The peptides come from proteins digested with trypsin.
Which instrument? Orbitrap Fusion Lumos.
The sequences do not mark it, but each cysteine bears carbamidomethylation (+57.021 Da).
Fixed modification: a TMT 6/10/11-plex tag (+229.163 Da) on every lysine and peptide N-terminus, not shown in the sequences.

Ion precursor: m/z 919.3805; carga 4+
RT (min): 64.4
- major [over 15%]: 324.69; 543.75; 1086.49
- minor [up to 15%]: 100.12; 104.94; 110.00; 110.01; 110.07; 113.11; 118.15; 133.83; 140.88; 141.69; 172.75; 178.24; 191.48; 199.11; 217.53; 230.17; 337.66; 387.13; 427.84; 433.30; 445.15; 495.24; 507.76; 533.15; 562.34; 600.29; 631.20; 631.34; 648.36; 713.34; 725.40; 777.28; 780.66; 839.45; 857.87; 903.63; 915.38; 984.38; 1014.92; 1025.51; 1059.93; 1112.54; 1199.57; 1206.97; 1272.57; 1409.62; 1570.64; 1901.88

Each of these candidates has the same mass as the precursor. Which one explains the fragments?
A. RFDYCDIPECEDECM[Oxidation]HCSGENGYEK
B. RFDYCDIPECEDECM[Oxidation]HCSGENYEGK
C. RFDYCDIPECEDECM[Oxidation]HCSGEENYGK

Final answer: B, RFDYCDIPECEDECM[Oxidation]HCSGENYEGK. Per candidate, the matched b and y ions number 16 for A, 18 for B and 16 for C.

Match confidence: 99%
Fragment matches:
- H immonium, 110.07
- whole tag, 230.17
- b3^2, 324.69
- PEC internal, 387.13
- y2, 433.30
- b6^2, 543.75
- y3, 562.34
- b7^2, 600.29
- PECED internal, 631.20
- b3-NH3, 631.34
- b3, 648.36
- b9^2, 713.34
- y4, 725.40
- y5, 839.45
- b11^2, 857.87
- b12^2, 915.38
- y7, 1025.51
- b14^2, 1059.93
- b6, 1086.49
- y8, 1112.54
- b7, 1199.57
- y9, 1272.57
- y10, 1409.62